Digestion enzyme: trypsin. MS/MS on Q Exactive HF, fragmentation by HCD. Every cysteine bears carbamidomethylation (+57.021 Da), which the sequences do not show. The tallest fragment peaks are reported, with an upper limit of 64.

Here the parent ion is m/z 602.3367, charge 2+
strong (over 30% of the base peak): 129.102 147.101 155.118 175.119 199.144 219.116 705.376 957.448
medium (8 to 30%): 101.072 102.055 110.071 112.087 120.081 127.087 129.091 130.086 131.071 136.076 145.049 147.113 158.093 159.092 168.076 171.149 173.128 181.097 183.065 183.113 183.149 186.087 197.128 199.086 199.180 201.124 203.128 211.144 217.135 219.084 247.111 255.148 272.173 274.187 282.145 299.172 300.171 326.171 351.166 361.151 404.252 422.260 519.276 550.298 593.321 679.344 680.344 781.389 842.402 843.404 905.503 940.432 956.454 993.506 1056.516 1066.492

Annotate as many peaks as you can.
147.113 [y1] | 404.252 [y4] | 519.276 [y5] | 705.376 [y7] | 905.503 [y9] | 186.087 [b2] | 299.172 [b3] | 129.102 [y1-H2O] | 130.086 [y1-NH3] | 168.076 [b2-H2O] | 282.145 [b3-NH3] | 101.072 [a1] | 158.093 [a2] | 593.321 [prec-H2O(2+)]

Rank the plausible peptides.
QGLSLSVDSAVK
Estimated probability: 0.99

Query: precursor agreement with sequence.
Calc. m/z 602.3326, error +6.8 ppm.